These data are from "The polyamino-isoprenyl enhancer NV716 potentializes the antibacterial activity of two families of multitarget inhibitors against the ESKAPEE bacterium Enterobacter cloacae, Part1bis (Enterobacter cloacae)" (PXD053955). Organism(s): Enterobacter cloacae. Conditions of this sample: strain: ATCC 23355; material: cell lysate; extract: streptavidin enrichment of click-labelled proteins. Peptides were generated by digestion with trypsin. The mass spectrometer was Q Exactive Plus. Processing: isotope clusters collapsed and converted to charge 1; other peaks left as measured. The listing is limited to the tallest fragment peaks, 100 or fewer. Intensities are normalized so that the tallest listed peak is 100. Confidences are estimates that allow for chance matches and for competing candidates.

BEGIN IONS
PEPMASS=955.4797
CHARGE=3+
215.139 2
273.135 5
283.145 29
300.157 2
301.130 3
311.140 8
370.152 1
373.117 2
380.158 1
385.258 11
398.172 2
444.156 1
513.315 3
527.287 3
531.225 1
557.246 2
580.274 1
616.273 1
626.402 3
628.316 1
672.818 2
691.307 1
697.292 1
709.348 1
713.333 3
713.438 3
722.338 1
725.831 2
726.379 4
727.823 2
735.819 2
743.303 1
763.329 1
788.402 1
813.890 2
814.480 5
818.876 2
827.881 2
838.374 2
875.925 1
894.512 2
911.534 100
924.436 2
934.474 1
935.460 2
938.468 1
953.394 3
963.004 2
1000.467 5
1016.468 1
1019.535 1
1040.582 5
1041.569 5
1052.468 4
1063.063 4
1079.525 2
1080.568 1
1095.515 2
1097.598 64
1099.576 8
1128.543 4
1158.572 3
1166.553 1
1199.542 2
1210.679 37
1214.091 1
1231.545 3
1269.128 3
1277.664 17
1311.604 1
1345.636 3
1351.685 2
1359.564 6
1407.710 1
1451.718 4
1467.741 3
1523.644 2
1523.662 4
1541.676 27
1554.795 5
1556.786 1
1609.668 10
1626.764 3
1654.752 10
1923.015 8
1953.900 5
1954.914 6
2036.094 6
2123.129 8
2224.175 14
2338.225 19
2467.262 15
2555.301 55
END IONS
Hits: {"YFSENTSIRPDC(+57.02)AIIGEPTSLQPIR": "secure, 99%"}
Molecular formula: C125H198N34O41S | Calculated mass: 2863.4174 Da | Mass error: -0.1 ppm | Cleavages seen: 18 of 24 | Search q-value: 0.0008 | Taxon: Enterobacter cloacae | Observed mass: 2863.417 Da | Order not shown by the fragments: Y1-F2, R9-C12, P23-R25
Ion assignments: 283.145 [a2], 300.157 [internal-IGE], 311.140 [b2], 373.117 [internal-PDC(+57.02)], 380.158 [b3-H2O], 385.258 [y3], 398.172 [b3], 444.156 [internal-PDC(+57.02)A], 513.315 [y4], 527.287 [internal-PTSLQ], 626.402 [y5], 713.438 [y6], 735.819 [b12(2+)], 814.480 [y7], 818.876 [b14-H2O(2+)], 827.881 [b14(2+)], 894.512 [y8-NH3], 911.534 [y8], 1040.582 [y9], 1080.568 [y10-NH3], 1097.598 [y10], 1210.679 [y11], 1269.128 [y23-NH3(2+)], 1277.664 [y23(2+)], 1523.662 [b13-H2O], 1541.676 [b13], 1626.764 [a14], 1654.752 [b14], 1923.015 [y17], 1953.900 [b17], 1954.914 [b17 13C], 2036.094 [y18], 2123.129 [y19], 2224.175 [y20], 2338.225 [y21], 2467.262 [y22]